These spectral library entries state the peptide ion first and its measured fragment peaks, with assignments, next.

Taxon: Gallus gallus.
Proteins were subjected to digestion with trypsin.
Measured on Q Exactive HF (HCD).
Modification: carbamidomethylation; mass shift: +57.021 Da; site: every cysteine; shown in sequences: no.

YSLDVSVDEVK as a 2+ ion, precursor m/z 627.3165
(136.076,1000) <Y immonium>
(223.108,238) <a2>
(890.447,176) <y8>
(676.352,174) <y6>
(251.103,146) <b2>
(129.102,126) <y1-H2O>
(775.420,115) <y7>
(147.113,112) <y1>
(173.128,105) <internal SL-CO>
(1003.531,102) <y9>
(120.081,91)
(1090.561,87) <y10>
(201.123,79) <internal SL>
(178.086,72)
(490.252,72) <y4>
(175.120,68)
(130.086,63) <y1-NH3>
(246.182,62) <y2>
(233.092,59) <b2-H2O>
(316.151,59) <internal SLD>
(187.108,57) <internal VS>
(803.509,47)
(431.176,46) <internal SVDE>
(229.118,46) <internal LD>
(159.092,44)
(237.123,43)
(748.361,41)
(157.133,41)
(302.135,41) <internal DVS>
(589.320,41) <y5>
(479.213,39) <b4>
(245.076,38) <internal DE>
(375.225,35) <y3>
(344.146,35) <internal VDE>
(181.097,31)
(357.215,31) <y3-H2O>
(346.178,30) <b3-H2O>
(183.149,29)
(802.507,28)
(707.320,27)
P(correct): 99%